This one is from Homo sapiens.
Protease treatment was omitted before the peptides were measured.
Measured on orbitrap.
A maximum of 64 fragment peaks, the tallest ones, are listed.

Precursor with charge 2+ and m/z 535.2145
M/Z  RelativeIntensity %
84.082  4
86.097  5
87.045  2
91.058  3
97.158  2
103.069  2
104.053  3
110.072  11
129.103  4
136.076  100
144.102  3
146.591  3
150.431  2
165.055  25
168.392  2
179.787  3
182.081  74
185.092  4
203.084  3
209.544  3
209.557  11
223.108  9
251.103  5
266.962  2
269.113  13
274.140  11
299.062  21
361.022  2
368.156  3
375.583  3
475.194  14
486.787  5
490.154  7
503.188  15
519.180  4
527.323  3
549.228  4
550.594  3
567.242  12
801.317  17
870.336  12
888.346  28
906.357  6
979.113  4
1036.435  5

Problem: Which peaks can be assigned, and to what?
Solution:
- y(1) +Y, 182.08
- y(2) +S, 269.11
- y(6), 567.24
- y(9) +SDH, 906.36
- b(2) +YS, 251.10
- b(4) +DH, 503.19
- b(8), 801.32
- b(9) +S, 888.35
- y(6)-H2O, 549.23
- b(9)-H2O, 870.34
- a(2), 223.11
- a(4), 475.19
- internal PS, 185.09
- immonium H, 110.07
- immonium Y, 136.08

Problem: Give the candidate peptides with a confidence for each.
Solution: YSDHPSGGSY
Certainty: 0.99

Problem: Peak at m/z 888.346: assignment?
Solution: m/z: 888.346 | Ion: b(9) | Description: the first 9 residues (YSDHPSGGS), charge 1+

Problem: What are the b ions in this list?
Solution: b2, b4, b8 and b9.